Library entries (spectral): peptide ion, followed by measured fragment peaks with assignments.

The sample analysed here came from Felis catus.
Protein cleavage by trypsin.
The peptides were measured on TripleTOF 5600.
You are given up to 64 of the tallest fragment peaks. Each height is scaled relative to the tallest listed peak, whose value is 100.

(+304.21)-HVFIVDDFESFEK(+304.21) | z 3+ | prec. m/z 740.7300
110.073 : 10 (Imm-H)
129.104 : 8
136.077 : 32
139.087 : 11
141.095 : 11
143.105 : 24
145.101 : 14
145.111 : 11
147.112 : 12
149.118 : 8
199.109 : 8
201.184 : 40
203.185 : 18
205.192 : 17
207.114 : 15 (int. SF-CO)
219.195 : 32
221.197 : 15
223.199 : 8
227.105 : 9
233.169 : 10
235.109 : 12 (int. SF)
249.122 : 7
261.163 : 9
277.121 : 8
305.211 : 26 (cleaved tag)
330.133 : 9
341.148 : 14
387.254 : 11
414.279 : 18 (a1)
418.297 : 35
442.271 : 100 (b1)
451.318 : 83 (y1)
513.343 : 8 (a2)
517.353 : 16
517.371 : 11
541.343 : 58 (b2)
541.345 : 31
562.348 : 14 (y2-H2O)
580.357 : 39 (y2)
598.384 : 26
631.406 : 17
660.419 : 10 (a3)
688.407 : 55 (b3)
688.412 : 49
700.429 : 18
718.416 : 13
718.448 : 21
727.425 : 22 (y3)
789.422 : 8
801.484 : 32
801.494 : 23 (b4)
802.522 : 7
813.515 : 8
814.438 : 12
814.461 : 19 (y4)
814.497 : 12
831.527 : 14
900.567 : 9 (b5)
943.524 : 9
994.583 : 8
1015.597 : 9 (b6)
1109.635 : 10
1130.578 : 12
1130.611 : 60 (b7)
Confidence: 99%

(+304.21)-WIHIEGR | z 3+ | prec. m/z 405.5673
100.052 : 2
110.072 : 100 (Imm-H)
112.087 : 4 (Imm-R-NH3)
130.066 : 14
132.080 : 3
138.066 : 4
139.087 : 9
141.093 : 9
143.105 : 9
145.103 : 7
147.109 : 8
149.116 : 8
157.098 : 6
158.093 : 21 (y1-NH3)
159.092 : 38 (Imm-W)
161.110 : 2
162.093 : 3
163.112 : 2
166.062 : 5
172.110 : 5
173.093 : 2
175.119 : 21 (y1)
178.134 : 11
187.088 : 5
188.152 : 3
201.184 : 5
203.185 : 4
205.190 : 4
215.115 : 18 (y2-NH3)
215.140 : 7
219.194 : 3
221.193 : 2
223.156 : 30 (int. IH-CO)
225.101 : 12
227.109 : 11
229.115 : 6
232.140 : 42 (y2)
234.127 : 3
243.137 : 6
251.150 : 24 (int. IH)
304.224 : 8
305.208 : 26
326.147 : 9
343.171 : 3 (y3-H2O)
344.156 : 6 (y3-NH3)
361.168 : 4
361.183 : 20 (y3)
362.230 : 11
437.224 : 3
439.231 : 4
447.308 : 3
463.292 : 24 (a1)
474.267 : 50 (y4)
491.290 : 50 (b1)
576.374 : 5 (a2)
594.298 : 4 (y5-NH3)
604.367 : 17 (b2)
605.382 : 2
611.306 : 16
611.328 : 10 (y5)
611.330 : 25
724.413 : 4 (y6)
910.470 : 3
1214.694 : 4 (prec)
Confidence: 99%

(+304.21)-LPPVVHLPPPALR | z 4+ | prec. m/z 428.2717
102.057 : 9
103.059 : 8
110.073 : 100 (Imm-H)
126.055 : 8
136.078 : 10
139.087 : 13
141.099 : 12
143.108 : 19
145.105 : 25
147.111 : 13
149.119 : 12
158.095 : 9 (y1-NH3)
159.094 : 12
162.101 : 9
163.113 : 8
175.121 : 20 (y1)
188.151 : 12
195.114 : 9
197.127 : 10
201.184 : 39
203.187 : 18
205.191 : 20
209.104 : 10
219.194 : 24
223.158 : 9
223.203 : 10
225.104 : 13
237.133 : 8
267.108 : 9
294.179 : 17
305.211 : 24
305.214 : 53 (cleaved tag)
322.190 : 12
350.223 : 9 (int. VHL)
365.262 : 8
390.290 : 8
393.234 : 9
393.249 : 13 (int. PPVV)
418.297 : 68 (b1)
433.254 : 12 (int. PVVH)
451.318 : 22
456.295 : 14 (y4)
491.288 : 12
491.309 : 14
493.303 : 10
502.321 : 10
531.381 : 54
546.278 : 18
553.335 : 16
553.363 : 14
580.373 : 9
602.389 : 16
602.414 : 75
615.397 : 9
643.393 : 12 (int. PPVVHL)
645.350 : 13
650.398 : 74 (y6)
650.406 : 9
711.494 : 10
739.468 : 22
763.486 : 13 (y7)
840.527 : 12
868.523 : 41
900.546 : 13 (y8)
Confidence: 99%

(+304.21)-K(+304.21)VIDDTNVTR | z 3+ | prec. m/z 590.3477
127.088 : 15
136.079 : 12
139.088 : 20
141.094 : 18
143.107 : 38
145.105 : 48
147.110 : 13
155.083 : 20
157.099 : 19
158.085 : 25
159.107 : 15
160.090 : 33
161.112 : 16
162.097 : 34
163.109 : 15
169.136 : 16
171.081 : 26
175.121 : 49 (y1)
201.186 : 100
203.186 : 36
205.192 : 29
211.111 : 15
216.099 : 12
219.195 : 42
221.200 : 22
268.132 : 38
305.214 : 33 (cleaved tag)
322.239 : 12
360.255 : 12
370.243 : 15
404.283 : 59
417.273 : 67
433.308 : 16
461.302 : 68
516.349 : 17
613.396 : 18
637.363 : 15
670.408 : 20
705.345 : 21 (y6)
705.366 : 14
728.405 : 14
728.427 : 23
737.511 : 62 (b1)
783.461 : 24
802.947 : 15
820.367 : 19
820.392 : 27 (y7)
836.580 : 37 (b2)
880.533 : 26
933.438 : 26
933.477 : 18 (y8)
949.656 : 16 (b3)
952.472 : 12
1032.499 : 41
1032.535 : 27 (y9)
1032.559 : 12
1032.596 : 13
1147.641 : 11
1160.594 : 13
1394.797 : 15 (b7)
1464.814 : 21
1464.870 : 18
1622.915 : 14
1770.033 : 59
Confidence: 99%